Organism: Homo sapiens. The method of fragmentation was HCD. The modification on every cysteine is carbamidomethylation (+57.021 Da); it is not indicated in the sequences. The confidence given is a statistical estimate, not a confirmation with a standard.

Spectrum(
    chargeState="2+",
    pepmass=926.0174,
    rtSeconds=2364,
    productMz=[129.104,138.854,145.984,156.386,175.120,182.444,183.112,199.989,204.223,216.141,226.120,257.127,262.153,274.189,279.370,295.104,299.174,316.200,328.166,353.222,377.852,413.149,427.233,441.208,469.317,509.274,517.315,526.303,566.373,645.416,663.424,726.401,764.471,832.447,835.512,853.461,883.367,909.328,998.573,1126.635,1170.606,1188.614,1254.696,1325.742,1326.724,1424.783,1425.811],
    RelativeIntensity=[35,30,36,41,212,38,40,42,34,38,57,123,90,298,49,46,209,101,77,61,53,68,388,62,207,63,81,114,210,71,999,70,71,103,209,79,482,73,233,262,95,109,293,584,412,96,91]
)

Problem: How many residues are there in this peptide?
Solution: Residue count: 17.

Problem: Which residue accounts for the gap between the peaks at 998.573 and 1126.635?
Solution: Gap: 128.062 | Match: glutamine (Q) | Residue mass: 128.059

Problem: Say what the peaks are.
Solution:
469.317	y4
566.373	y5 +P
663.424	y6 +P
764.471	y7 +T
835.512	y8 +A
998.573	y9 +Y
1126.635	y10 +Q
1254.696	y11 +Q
1325.742	y12 +A
299.174	b3 +VAQ
427.233	b4 +Q
526.303	b5 +V
853.461	b8 +AQQ
1188.614	b11 +YAT
129.104	y1-H2O
832.447	y15-NH3++
509.274	b5-NH3
1170.606	b11-H2O
257.127	int(QQ)
328.166	int(AQQ)
517.315	int(PPPPK)

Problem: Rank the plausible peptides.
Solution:
1) VAQQVAQQYATPPPPKK, 0.99

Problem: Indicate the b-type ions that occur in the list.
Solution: b3, b4, b5, b8 and b11.